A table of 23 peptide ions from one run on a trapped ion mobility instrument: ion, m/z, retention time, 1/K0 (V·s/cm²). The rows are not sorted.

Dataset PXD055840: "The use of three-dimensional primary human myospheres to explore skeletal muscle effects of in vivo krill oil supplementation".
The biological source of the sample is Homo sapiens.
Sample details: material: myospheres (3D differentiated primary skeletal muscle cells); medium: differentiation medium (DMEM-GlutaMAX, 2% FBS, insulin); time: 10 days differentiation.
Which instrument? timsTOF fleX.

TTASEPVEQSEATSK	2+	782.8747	8.6	0.950
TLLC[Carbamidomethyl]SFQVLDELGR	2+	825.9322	40.0	1.048
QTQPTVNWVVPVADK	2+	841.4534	31.4	1.045
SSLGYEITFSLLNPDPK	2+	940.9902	40.5	1.132
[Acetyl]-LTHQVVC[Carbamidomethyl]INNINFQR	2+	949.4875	29.6	1.113
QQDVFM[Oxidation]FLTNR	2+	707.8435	34.7	0.957
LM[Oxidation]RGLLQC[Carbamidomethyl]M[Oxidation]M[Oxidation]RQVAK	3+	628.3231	25.5	0.867
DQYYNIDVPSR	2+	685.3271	24.1	0.944
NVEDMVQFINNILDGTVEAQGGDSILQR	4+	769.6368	42.2	0.947
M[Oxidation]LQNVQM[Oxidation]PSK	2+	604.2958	8.8	0.857
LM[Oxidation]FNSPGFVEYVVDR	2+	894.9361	37.0	1.091
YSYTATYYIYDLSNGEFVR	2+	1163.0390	38.3	1.241
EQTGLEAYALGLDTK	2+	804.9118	32.1	1.039
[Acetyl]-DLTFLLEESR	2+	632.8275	29.5	0.923
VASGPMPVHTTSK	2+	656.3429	23.4	0.926
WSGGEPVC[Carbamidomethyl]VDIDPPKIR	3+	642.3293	28.8	0.881
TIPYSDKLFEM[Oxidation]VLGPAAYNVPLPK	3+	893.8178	40.8	0.949
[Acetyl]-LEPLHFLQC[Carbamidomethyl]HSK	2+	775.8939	25.0	0.999
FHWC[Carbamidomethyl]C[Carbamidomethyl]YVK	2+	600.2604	22.4	0.901
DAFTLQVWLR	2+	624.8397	40.1	0.885
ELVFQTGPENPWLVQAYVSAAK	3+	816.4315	41.2	1.003
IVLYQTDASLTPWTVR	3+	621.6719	35.7	0.883
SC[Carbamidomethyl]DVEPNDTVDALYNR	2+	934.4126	24.6	1.088